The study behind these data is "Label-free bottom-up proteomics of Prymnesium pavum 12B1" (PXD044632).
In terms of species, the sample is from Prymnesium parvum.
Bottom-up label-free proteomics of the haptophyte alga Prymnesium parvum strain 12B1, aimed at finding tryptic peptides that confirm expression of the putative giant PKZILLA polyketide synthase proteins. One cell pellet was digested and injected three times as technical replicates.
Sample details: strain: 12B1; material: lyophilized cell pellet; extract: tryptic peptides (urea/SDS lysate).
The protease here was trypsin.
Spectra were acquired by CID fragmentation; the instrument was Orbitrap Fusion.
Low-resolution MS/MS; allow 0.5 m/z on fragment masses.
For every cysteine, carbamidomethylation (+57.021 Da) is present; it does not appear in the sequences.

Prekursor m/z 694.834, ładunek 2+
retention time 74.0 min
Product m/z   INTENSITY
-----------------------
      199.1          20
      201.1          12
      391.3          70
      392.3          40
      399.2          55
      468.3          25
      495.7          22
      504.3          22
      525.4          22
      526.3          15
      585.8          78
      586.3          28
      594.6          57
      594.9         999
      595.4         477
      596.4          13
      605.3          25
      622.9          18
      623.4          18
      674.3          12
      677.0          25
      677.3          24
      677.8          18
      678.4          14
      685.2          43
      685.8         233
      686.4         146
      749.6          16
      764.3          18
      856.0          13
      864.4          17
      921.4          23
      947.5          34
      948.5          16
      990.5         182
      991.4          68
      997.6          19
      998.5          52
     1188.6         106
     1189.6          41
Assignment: AEPTPEFLEAER
Reliability: 0.60
Next best: anything else (0.40)
Observed mass: 1387.653 Da
Peak labels: y10 2+ = 594.9, parent-H2O 2+ = 685.8, y8 = 990.5, y10 = 1188.6, y10-H2O 2+ = 585.8, y8 isotope = 991.4, b4 = 399.2, y10 isotope = 1189.6, a5 = 468.3, y8 2+ = 495.7, y4 = 504.3